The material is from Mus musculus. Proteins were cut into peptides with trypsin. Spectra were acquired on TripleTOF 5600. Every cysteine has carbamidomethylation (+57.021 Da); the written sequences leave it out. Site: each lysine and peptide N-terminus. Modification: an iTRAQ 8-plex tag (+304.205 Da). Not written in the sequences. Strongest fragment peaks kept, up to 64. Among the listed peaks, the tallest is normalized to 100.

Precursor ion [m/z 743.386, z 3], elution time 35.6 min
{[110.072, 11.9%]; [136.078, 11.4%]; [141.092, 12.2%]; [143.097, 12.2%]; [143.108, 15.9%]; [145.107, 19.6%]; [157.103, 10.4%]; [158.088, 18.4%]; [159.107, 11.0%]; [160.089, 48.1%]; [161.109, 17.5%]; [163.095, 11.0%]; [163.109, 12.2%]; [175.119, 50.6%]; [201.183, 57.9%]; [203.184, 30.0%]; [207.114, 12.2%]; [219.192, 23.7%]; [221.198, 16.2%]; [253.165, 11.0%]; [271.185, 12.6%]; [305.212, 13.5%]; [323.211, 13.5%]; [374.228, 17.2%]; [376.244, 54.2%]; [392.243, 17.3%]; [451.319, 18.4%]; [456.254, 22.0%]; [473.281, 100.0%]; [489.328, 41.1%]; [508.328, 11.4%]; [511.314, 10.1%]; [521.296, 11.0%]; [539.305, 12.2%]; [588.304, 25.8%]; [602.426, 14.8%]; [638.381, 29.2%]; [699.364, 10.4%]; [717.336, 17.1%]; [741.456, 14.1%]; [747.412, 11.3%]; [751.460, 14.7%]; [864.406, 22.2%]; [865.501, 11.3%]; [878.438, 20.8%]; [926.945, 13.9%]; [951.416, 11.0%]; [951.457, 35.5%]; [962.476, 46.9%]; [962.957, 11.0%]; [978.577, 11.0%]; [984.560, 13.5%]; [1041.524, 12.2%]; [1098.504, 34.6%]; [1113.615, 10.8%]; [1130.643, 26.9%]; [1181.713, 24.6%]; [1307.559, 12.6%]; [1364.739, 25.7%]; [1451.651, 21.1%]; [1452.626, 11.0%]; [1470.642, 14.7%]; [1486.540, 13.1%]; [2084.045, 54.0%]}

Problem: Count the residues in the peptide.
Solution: Number of residues: 16.

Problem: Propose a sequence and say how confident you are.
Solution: AIIRENEFSFEDNAIR 0.99

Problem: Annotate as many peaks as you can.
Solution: 158.088 -> y1-NH3, 175.119 -> y1, 305.212 -> tag ion, 376.244 -> b1, 456.254 -> y4-NH3, 473.281 -> y4, 489.328 -> b2, 588.304 -> y5, 602.426 -> b3, 717.336 -> y6, 747.412 -> b10-H2O(2+), 864.406 -> y7, 878.438 -> b12(2+), 926.945 -> y15(2+), 951.457 -> y8, 962.476 -> b14-NH3(2+), 984.560 -> b6-NH3, 1098.504 -> y9, 1113.615 -> b7-NH3, 1130.643 -> b7, 1364.739 -> b9, 1452.626 -> y12-H2O, 1470.642 -> y12